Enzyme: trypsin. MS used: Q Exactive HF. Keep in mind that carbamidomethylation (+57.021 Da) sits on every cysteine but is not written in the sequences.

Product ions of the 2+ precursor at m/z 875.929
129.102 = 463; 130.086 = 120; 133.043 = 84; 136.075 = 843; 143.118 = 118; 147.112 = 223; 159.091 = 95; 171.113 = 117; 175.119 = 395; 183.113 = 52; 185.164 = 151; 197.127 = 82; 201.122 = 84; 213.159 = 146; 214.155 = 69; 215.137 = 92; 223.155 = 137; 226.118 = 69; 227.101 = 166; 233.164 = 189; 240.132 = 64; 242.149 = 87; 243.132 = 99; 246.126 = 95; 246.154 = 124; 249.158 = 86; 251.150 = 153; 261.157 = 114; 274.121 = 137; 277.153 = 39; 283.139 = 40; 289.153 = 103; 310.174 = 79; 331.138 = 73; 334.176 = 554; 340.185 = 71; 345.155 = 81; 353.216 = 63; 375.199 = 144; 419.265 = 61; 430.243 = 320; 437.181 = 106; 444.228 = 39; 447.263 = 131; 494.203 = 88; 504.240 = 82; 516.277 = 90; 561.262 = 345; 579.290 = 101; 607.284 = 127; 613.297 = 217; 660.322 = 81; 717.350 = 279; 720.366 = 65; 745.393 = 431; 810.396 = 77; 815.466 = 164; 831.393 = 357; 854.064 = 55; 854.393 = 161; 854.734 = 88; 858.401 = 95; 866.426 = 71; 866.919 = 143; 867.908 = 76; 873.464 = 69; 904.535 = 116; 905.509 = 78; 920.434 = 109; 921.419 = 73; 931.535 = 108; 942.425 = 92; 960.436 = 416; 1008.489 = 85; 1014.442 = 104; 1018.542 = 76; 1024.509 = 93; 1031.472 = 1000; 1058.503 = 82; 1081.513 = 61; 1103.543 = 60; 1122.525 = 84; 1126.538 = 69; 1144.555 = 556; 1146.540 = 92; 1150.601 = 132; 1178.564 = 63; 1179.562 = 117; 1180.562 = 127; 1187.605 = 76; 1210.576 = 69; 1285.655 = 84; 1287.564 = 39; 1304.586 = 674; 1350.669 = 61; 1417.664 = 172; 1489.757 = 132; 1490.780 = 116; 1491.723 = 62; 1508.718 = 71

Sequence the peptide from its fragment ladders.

Precursor m/z 875.929 at 2+ works out to 1749.843 Da neutral mass.

The y series is read from the C-terminus and starts from water plus a proton (19.018):
y1 175.119: +156.101 = R
y2 246.154: +71.035 = A
y3 375.199: +129.045 = E
y4 504.240: +129.041 = E
y5 561.262: +57.022 = G
y6 660.322: +99.060 = V
y7 717.350: +57.028 = G
y8 831.393: +114.043 = N
y9 960.436: +129.043 = E
y10 1031.472: +71.036 = A
y11 1144.555: +113.083 = L/I
y12 1304.586: +160.031 = C(+57.02)
y13 1417.664: +113.078 = L/I
The last y ion falls 333.19 short of MH+, which corresponds to a stretch that the mass alone does not identify

The b-ion series, read from the N-terminus, with a start of 1.007 (one proton):
b2 171.113: +170.106 = perhaps A + V, or G + L/I (order unknown)
b3 334.176: +163.063 = Y
b4 447.263: +113.087 = L/I
b5 607.284: +160.021 = C(+57.02)
b6 720.366: +113.082 = L/I

These singly charged ions give only part of the sequence: (170.106 Da)YLCLAENGVGEEAR. Any L could be I.

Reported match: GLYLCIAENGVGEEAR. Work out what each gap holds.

170.106 = GL (calculated 170.106)
Its calculated mass is 1749.836 Da, and the precursor gives 1749.843.

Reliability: 0.99
Labelled peaks: imm. C(cam) (133.04), imm. Y (136.08), a2 (143.12), b2 (171.11), y1 (175.12), internal LC-CO (246.13), y2 (246.15), internal LY-CO (249.16), internal LC (274.12), internal LY (277.15), b3 (334.18), internal CIA (345.16), y3 (375.20), a4 (419.27), internal YLC (437.18), b4 (447.26), y4 (504.24), y5 (561.26), a5 (579.29), b5 (607.28), y6 (660.32), y7 (717.35), b6 (720.37), y8 (831.39), precursor-H2O²⁺ (866.92), y9-H2O (942.43), y9 (960.44), y10-NH3 (1014.44), y10 (1031.47), y11-H2O (1126.54), y11 (1144.56), y12-NH3 (1287.56), y12 (1304.59), y13 (1417.66)